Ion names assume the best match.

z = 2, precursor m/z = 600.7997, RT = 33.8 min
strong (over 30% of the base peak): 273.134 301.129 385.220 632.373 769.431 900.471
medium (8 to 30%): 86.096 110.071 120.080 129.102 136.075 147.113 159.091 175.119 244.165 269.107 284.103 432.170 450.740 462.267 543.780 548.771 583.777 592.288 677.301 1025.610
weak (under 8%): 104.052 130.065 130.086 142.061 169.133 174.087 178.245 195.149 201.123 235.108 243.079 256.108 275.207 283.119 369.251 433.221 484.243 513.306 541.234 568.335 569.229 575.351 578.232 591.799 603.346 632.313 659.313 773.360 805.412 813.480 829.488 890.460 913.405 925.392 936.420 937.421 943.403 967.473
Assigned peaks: 175.12 is y_1 +R; 462.27 is y_4 +SSL; 575.35 is y_5 +L; 632.37 is y_6 +G; 769.43 is y_7 +H; 385.22 is y_7 2+; 900.47 is y_8 +M; 450.74 is y_8 2+; 543.78 is y_9 2+ +W; 301.13 is b_2 +NW; 432.17 is b_3 +M; 569.23 is b_4 +H; 913.41 is b_8; 283.12 is b_2-H2O; 284.10 is b_2-NH3; 273.13 is a_2; 541.23 is a_4; 591.80 is prec-H2O 2+; 592.29 is prec-NH3 2+; 201.12 is int LS; 269.11 is int MH; 86.10 is immonium L/I; 104.05 is immonium M; 110.07 is immonium H; 159.09 is immonium W
Match: NWMHGLSSLR
How sure: confident, 99%
Not ruled out: nothing close
Intensity explained: 69%; Cleavages seen: 8 of 9; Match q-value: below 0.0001; Observed mass: 1199.585 Da; Stretches of unproven order: none

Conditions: In terms of species, the sample is from Prevotella intermedia ATCC 25611 = DSM 20706. The sample: strain: ATCC 25611. The peptides come from proteins digested with trypsin. Instrument = Orbitrap Fusion Lumos.